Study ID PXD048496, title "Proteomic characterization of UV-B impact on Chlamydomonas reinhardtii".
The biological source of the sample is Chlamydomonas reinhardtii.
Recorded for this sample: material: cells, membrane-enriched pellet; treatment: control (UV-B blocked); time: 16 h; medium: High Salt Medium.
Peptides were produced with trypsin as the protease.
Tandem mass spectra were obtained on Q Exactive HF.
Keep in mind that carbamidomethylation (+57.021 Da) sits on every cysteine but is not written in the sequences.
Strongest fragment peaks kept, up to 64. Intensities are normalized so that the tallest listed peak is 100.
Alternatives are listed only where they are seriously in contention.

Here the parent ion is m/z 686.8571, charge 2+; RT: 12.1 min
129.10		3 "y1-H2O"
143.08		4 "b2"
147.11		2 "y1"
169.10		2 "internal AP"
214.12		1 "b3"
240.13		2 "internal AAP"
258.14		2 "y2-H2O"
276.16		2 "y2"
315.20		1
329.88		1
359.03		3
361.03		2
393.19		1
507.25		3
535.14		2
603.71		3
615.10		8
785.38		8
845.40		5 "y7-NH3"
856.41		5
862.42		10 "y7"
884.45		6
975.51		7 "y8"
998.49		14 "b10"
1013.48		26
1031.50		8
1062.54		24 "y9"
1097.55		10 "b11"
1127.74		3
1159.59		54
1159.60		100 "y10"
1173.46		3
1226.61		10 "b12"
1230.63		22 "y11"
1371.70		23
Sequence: AAAPSISRDEVEK, 0.99
Calculated mass: 1371.6994 Da
Bonds covered: 8 of 12
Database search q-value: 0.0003
Source protein: transketolase (CHLRE_02g080200v5, A8IAN1)
Protein's organism: Chlamydomonas reinhardtii
Observed mass: 1371.700 Da
Residues whose order the peaks leave open: S7-E10